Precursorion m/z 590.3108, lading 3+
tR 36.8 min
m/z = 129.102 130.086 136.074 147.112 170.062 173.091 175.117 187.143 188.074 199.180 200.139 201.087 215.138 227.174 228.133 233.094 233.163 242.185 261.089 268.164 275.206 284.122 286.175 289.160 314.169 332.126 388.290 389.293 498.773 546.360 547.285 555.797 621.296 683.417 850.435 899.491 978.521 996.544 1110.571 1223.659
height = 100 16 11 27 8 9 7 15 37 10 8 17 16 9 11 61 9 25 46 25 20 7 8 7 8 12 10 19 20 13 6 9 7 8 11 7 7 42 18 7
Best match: MEATLLNPSEHGLTKK [near certain, 99%]
Modifications: none | Elemental formula: C76H129N21O25S | Bonds covered: 10 of 15 | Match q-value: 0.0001 | Protein: Small ribosomal subunit protein uS2 (rpsB, A0A0K2GB56) | Neutral mass: 1767.911 Da | Order not shown by the fragments: M1-E2, T4-L5, S9-E10, G12-T14
Matched peaks: 129.102 = y1-H2O; 130.086 = y1-NH3; 147.112 = y1; 173.091 = int AT; 187.143 = int TL-CO; 199.180 = int LL-CO; 200.139 = int LN-CO; 201.087 = int EA; 215.138 = int TL; 227.174 = int LL; 228.133 = int LN; 233.094 = a2; 261.089 = b2; 268.164 = int ATL-H2O; 275.206 = y2; 286.175 = int ATL; 332.126 = b3; 498.773 = y9++; 546.360 = y5; 547.285 = y10-NH3++; 555.797 = y10++; 621.296 = int PSEHGL; 683.417 = y6; 899.491 = y8; 996.544 = y9; 1223.659 = y11

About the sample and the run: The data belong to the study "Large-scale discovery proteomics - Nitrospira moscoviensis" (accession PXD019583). Organism: Nitrospira moscoviensis. Recorded for this sample: run type: fraction series; strain: M-1; genome: NZ_CP011801.1; material: cells; medium: NOB mineral salts medium with nitrite; setting: membrane bioreactor, steady state; extract: soluble protein fraction, high pH reversed-phase fractionated; fraction: high pH fraction 4. The peptides result from digestion with trypsin. Mass spectrometer used: Q Exactive.